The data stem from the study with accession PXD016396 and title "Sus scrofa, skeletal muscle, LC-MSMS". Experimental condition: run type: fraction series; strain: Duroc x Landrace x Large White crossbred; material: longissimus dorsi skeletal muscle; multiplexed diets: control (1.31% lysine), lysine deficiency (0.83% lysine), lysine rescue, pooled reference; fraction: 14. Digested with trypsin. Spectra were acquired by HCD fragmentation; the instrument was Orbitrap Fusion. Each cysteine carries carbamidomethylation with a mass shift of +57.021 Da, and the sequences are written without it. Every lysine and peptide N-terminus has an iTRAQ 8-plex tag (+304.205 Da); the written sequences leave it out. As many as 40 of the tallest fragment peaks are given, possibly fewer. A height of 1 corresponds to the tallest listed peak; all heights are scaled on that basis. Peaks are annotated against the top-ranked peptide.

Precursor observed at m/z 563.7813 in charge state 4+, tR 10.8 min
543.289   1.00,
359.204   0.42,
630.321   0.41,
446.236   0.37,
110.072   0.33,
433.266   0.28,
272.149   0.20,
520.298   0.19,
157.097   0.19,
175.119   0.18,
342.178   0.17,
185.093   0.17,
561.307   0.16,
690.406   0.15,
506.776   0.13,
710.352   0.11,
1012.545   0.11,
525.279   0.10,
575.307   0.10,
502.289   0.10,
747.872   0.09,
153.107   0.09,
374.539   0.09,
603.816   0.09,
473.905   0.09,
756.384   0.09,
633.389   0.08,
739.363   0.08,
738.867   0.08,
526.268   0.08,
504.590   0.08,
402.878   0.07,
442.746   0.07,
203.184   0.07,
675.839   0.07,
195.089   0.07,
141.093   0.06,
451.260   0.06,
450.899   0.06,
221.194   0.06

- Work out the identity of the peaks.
  * 175.119 = y1
* 359.204 = y3
* 446.236 = y4
* 543.289 = y5
* 272.149 = y5++
* 630.321 = y6
* 433.266 = b1
* 520.298 = b2
* 633.389 = b3
* 690.406 = b4
* 442.746 = b6++
* 1012.545 = b7
* 506.776 = b7++
* 575.307 = b8++
* 603.816 = b9++
* 402.878 = b9+++
* 675.839 = b11++
* 450.899 = b11+++
* 747.872 = b13++
* 342.178 = y3-NH3
* 525.279 = y5-H2O
* 526.268 = y5-NH3
* 502.289 = b2-H2O
* 710.352 = b12-H2O++
* 738.867 = b13-H2O++
* 739.363 = b13-NH3++
* 157.097 = int SP-CO
* 185.093 = int SP
* 195.089 = int GH
* 110.072 = H immonium

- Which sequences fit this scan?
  {"QSLGHGQHGSGSGQSPSPSR": "firm, 99%"}

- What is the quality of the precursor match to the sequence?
  Calculation gives m/z 563.7822, hence an error of -1.6 ppm.

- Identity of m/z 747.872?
  The signal at m/z 747.872 is annotated b13++: the first 13 residues (QSLGHGQHGSGSG), charge 2+.

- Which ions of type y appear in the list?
  y1, y3, y4, y5 and y6.